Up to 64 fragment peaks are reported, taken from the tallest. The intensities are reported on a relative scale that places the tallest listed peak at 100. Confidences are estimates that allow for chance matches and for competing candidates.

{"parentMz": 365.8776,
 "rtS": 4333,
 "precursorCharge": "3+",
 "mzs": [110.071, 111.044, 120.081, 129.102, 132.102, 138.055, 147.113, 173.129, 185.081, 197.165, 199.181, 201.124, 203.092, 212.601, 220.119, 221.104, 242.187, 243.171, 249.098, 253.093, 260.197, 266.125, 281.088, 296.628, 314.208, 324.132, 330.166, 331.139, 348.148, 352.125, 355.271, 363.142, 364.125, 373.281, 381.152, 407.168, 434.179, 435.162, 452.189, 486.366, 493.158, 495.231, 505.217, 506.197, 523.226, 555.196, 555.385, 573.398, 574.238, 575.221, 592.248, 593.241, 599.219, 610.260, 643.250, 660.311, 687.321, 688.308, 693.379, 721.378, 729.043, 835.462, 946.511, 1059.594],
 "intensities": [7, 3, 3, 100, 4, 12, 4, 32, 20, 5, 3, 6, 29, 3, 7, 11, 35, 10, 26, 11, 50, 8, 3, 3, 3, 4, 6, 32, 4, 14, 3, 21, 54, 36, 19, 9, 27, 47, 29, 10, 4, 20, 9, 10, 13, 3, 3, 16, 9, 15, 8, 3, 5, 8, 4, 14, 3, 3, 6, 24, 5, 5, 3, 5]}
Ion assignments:
y1 +L: 132.10
y2 +K: 260.20
y3 +L: 373.28
y4 +L: 486.37
y5 +S: 573.40
b2 +QH: 266.13
b3 +D: 381.15
b4 +A: 452.19
b5 +A: 523.23
b6 +S: 610.26
y2-H2O: 242.19
y2-NH3: 243.17
y3-H2O: 355.27
y5-H2O: 555.39
y6-NH3^2: 314.21
b2-NH3: 249.10
b3-H2O: 363.14
b3-NH3: 364.13
b4-H2O: 434.18
b4-NH3: 435.16
b5-H2O: 505.22
b5-NH3: 506.20
b6-H2O: 592.25
b6-H2O^2: 296.63
b9-H2O: 946.51
a5: 495.23
int. SL-CO: 173.13
int. SL: 201.12
int. HD: 253.09
int. HDA: 324.13
Imm-H: 110.07
Interpretation: QHDAASLLKL, firm
PTMs: none
Formula: C48H82N14O15
Monoisotopic mass: 1094.6084 Da
Error: +2.3 ppm
Intensity explained: 59%
Cleavages seen: 8 of 9
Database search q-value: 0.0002
Protein match: Rho GTPase-activating protein 18 (ARHGAP18, Q8N392)
Protein positions: 396-405
Order not fixed by the main ion series: Q1-H2

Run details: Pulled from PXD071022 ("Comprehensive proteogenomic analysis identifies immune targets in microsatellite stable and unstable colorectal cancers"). The sample originates from Homo sapiens. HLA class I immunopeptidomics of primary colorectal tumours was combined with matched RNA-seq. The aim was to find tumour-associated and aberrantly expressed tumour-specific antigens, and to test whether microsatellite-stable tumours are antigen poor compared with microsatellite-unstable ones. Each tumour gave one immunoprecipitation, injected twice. No enzymatic digestion preceded the measurement of these peptides. The peptides were measured on Orbitrap Ascend.